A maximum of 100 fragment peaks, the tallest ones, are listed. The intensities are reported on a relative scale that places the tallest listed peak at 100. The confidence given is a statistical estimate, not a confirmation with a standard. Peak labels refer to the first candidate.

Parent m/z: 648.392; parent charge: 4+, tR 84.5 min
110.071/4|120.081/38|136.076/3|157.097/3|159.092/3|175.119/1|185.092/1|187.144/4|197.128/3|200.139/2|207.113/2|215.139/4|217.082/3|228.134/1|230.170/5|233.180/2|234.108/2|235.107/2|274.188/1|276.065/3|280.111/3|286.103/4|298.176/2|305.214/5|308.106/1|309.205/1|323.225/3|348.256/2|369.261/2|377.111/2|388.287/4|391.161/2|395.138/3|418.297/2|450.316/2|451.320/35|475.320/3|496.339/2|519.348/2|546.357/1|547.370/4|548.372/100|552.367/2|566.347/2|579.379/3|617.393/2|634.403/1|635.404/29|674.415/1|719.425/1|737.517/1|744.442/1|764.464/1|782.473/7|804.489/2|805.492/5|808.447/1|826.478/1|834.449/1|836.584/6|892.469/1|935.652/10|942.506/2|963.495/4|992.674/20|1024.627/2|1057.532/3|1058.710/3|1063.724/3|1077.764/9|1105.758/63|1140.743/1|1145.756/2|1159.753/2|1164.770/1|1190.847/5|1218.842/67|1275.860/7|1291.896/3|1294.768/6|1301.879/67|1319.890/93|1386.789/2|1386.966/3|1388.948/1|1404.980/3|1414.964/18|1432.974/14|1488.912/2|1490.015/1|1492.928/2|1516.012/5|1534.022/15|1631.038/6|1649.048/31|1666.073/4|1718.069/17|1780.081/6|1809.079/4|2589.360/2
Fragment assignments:
451.320 → y1
548.372 → y2
635.404 → y3
782.473 → y4
942.506 → y5
1057.532 → y6
737.517 → b1
369.261 → b1 2+
836.584 → b2
935.652 → b3
992.674 → b4
1105.758 → b5
1218.842 → b6
1319.890 → b7
1432.974 → b8
1534.022 → b9
1649.048 → b10
1809.079 → b11
617.393 → y3-H2O
764.464 → y4-H2O
1301.879 → b7-H2O
1414.964 → b8-H2O
1516.012 → b9-H2O
1631.038 → b10-H2O
1077.764 → a5
1190.847 → a6
1291.896 → a7
1404.980 → a8
157.097 → int(VG)
185.092 → int(SP)
187.144 → int(IT-CO)
197.128 → int(IT-H2O)
207.113 → int(FS-CO)
215.139 → int(IT)
217.082 → int(TD)
235.107 → int(FS)
276.065 → int(DC[Carbamidomethyl])
280.111 → int(C[Carbamidomethyl]F-CO)
308.106 → int(C[Carbamidomethyl]F)
377.111 → int(TDC[Carbamidomethyl])
395.138 → int(C[Carbamidomethyl]FS)
120.081 → imm F
305.214 → whole tag
Assignment: [TMTpro]-K[TMTpro]VVGLITITDC[Carbamidomethyl]FSPK[TMTpro]
Assignment confidence: 99%
Lower-ranked matches: n/a
Formula: C100[13C]21H203N21[15N]6O31S; Theoretical neutral mass: 2589.5386 Da; Explained intensity: 82%; Cleavages seen: 14 of 14; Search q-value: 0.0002; Measured neutral mass: 2589.539 Da; Residues whose order the peaks leave open: none

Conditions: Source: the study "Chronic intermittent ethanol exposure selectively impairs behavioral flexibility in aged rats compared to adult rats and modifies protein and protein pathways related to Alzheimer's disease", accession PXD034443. The sample material stems from Rattus norvegicus. Experimental condition: material: hippocampus; time: young adult (8 weeks old at start); tmt mix: ethanol gavage and water gavage rats; fraction: 24. Protein cleavage by trypsin. Data were collected on Q Exactive HF.